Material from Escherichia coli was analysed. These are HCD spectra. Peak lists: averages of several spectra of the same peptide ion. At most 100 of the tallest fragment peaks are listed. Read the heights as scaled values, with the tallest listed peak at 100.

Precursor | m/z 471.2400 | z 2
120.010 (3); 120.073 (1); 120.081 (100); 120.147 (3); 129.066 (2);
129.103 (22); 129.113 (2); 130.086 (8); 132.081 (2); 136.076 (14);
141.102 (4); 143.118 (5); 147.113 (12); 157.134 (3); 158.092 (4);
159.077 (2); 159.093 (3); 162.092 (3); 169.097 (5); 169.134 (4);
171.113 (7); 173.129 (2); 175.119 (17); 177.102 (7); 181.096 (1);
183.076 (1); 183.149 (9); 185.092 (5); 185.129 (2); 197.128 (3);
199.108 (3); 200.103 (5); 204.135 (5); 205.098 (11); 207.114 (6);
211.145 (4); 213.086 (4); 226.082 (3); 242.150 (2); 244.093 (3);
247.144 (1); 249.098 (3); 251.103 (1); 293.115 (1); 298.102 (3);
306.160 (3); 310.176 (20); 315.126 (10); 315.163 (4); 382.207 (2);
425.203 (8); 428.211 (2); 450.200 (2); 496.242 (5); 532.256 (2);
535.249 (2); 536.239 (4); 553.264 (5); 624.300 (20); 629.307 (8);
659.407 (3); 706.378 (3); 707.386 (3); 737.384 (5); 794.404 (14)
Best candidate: FGIAQDYK, probability 99%
Formula: C44H64N10O13 | Calculated mass: 940.4654 Da | Share of listed intensity explained: 67% | Cleavages seen: 7 of 7 | Protein match: Glutamine--tRNA ligase (glnS, P00962) | Protein positions: 52-59 | Organism: Escherichia coli | Order not shown by the fragments: none
Ions assigned:
mz,ion
120.081,immonium F
129.103,y1-H2O
130.086,y1-NH3
136.076,immonium Y
143.118,GI-CO internal
147.113,y1
157.134,IA-CO internal
171.113,GI internal
177.102,a2
185.129,IA internal
200.103,AQ internal
205.098,b2
242.150,GIA internal
244.093,QD internal
310.176,y2
315.126,AQD internal
425.203,y3
428.211,IAQD internal
535.249,y4-H2O
536.239,y4-NH3
553.264,y4
624.300,y5
737.384,y6
794.404,y7